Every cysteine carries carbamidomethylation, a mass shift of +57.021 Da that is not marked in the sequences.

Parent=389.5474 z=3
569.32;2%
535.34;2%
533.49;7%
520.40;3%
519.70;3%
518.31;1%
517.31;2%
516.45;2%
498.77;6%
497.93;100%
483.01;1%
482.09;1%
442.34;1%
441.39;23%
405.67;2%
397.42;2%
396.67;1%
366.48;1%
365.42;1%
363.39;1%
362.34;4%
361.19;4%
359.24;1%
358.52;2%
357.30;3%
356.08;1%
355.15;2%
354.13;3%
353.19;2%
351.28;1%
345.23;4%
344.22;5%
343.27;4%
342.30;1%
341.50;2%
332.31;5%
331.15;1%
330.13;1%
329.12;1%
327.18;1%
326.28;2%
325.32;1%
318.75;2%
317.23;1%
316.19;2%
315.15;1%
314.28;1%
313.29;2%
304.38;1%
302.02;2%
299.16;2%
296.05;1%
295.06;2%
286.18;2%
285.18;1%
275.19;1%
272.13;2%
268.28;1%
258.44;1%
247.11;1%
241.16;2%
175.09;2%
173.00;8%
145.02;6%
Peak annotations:
| m/z | ion |
|---|---|
| 497.93 | y_9++ |
| 441.39 | y_8++ |
| 173.00 | b_2 |
| 533.49 | y_10++ |
| 145.02 | a_2 |
| 357.30 | b_4 |
| 286.18 | b_3 |
| 405.67 | y_7++ |
Likeliest peptide: TALAQLAAHDR (firm)
Modified residues: none
Calculated mass: 1165.6204 Da
Precursor mass error: +0.0 ppm
Matched intensity: 58%
Protein: Uncharacterized protein (TCDM_11776, V5B400)
Position in protein: 280-290
Species: Trypanosoma cruzi
Precursor neutral mass: 1165.620 Da

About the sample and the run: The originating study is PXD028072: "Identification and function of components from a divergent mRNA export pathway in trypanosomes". The sample was obtained from Trypanosoma cruzi Dm28c. Conditions of this sample: strain: Dm28c; treatment: pull-down bait TcSub2. The proteins had been digested by trypsin. Mass spectrometer: LTQ Orbitrap XL ETD. Expect fragment mass errors of up to 0.5 m/z.